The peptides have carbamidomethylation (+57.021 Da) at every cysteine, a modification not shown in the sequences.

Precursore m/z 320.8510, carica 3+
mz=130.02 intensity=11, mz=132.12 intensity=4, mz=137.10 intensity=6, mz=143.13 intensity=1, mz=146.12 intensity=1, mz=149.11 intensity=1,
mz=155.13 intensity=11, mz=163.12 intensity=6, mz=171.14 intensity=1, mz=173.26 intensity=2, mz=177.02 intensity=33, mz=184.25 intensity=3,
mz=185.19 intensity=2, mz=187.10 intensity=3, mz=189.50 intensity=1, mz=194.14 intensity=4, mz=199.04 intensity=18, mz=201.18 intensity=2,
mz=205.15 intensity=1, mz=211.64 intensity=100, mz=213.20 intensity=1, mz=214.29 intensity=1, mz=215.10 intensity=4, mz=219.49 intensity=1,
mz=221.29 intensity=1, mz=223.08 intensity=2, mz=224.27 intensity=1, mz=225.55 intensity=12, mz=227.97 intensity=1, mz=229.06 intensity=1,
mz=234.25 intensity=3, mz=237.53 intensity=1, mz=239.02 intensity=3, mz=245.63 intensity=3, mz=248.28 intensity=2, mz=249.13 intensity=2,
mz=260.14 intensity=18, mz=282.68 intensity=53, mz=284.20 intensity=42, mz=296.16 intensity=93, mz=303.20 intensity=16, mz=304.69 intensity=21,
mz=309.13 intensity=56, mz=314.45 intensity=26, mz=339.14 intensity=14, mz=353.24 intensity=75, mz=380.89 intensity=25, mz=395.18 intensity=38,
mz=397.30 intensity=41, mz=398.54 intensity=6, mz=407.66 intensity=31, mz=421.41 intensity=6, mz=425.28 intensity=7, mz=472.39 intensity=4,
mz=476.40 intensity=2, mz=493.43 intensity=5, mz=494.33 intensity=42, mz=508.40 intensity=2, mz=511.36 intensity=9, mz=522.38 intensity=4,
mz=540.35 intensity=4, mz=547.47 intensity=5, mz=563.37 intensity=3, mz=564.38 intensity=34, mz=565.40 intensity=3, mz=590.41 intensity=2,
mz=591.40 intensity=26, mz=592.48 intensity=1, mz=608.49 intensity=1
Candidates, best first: {"R(+10.01)WPNIEK(+8.01)": 0.95}
Mods: a heavy SILAC label on R1 and a heavy SILAC label on K7
Calculated monoisotopic mass: 959.5308 Da
Intensity explained: 35%
Bonds covered: 5 of 6
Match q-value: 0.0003
Protein: Uncharacterized protein (NWMN_0347, A0A0H3K6W6)
Neutral mass: 959.531 Da
Order not shown by the fragments: R1-W2
Labelled peaks:
  353.24 b2+
  282.68 b4++
  284.20 y2+
  397.30 y3+
  564.38 b4+
  591.40 y5-NH3+
  304.69 y5++
  339.14 b5++
  225.55 b3++
  155.13 y1+
  511.36 y4+
  565.40 b4+ iso1
  590.41 y5-H2O+
  592.48 y5-NH3+ iso1

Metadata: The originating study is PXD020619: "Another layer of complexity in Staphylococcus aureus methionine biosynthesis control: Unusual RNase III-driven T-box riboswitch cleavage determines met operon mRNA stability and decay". Material from Staphylococcus aureus subsp. aureus str. Newman was analysed. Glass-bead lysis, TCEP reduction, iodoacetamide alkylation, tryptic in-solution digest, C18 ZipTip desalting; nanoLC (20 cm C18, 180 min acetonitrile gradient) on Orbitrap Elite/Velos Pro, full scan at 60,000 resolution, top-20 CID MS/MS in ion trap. Sample details: strain: Newman; material: cells; medium: chemically defined medium without methionine; treatment: methionine addition after methionine deprivation; dose: 10 mM methionine. The enzyme used for digestion was trypsin. The fragment scans are low resolution (about ±0.5 m/z).